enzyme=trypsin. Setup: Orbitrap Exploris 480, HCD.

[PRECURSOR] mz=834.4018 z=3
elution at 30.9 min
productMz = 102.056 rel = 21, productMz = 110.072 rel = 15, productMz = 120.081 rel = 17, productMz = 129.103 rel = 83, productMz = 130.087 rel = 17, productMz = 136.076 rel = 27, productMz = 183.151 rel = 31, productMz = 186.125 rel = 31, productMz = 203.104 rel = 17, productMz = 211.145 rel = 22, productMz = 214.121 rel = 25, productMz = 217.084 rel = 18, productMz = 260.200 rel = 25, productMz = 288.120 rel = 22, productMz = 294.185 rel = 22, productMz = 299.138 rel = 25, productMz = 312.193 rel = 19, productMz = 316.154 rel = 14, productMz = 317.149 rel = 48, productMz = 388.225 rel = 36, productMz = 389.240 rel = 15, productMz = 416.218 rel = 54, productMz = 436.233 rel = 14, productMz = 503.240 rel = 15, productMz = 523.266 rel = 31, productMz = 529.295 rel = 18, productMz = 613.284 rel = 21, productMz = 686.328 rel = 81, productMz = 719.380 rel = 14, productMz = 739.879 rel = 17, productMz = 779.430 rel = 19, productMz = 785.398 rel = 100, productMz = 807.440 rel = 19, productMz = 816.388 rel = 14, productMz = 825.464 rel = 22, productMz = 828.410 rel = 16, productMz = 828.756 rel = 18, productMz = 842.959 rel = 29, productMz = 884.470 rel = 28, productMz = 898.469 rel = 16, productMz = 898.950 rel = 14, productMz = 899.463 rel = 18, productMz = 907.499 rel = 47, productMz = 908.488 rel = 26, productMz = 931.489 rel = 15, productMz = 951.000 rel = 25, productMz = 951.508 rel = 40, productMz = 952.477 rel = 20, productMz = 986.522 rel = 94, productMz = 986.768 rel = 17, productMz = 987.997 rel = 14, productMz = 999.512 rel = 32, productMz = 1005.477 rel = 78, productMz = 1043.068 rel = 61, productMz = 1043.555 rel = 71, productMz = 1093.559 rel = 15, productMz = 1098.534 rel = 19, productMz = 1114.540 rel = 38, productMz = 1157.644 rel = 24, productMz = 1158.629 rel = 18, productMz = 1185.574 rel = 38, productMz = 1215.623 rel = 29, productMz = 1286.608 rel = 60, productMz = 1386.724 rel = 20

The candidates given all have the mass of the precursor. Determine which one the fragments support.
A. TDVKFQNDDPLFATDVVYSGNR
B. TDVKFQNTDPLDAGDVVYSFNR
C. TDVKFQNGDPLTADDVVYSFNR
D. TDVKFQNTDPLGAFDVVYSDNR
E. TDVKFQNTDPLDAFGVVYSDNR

C; TDVKFQNGDPLTADDVVYSFNR.

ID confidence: 90%
Fragment ions:
mz,ion
785.398,y6
686.328,y5
1005.477,b9
1286.608,y11
1114.540,y9
1185.574,y10
999.512,y8
523.266,y4
1215.623,b11
884.470,y7
136.076,Imm-Y
294.185,internal-PLT-18
288.120,internal-TAD
312.193,internal-PLT
1098.534,b20-17^2
217.084,b2
739.879,y13-18^2
120.081,Imm-F
828.410,precursor-18^3
503.240,b9^2
1093.559,y19^2
816.388,b7-17
436.233,y3
316.154,b3
719.380,b6
Further peaks fit a co-eluting peptide: TTNVIASEAGGITQHIGAYQVEIK (3+, m/z 834.11): b2 203.104, y2 260.200, b3 317.149, b4 416.218, y8 907.499, y10 1157.644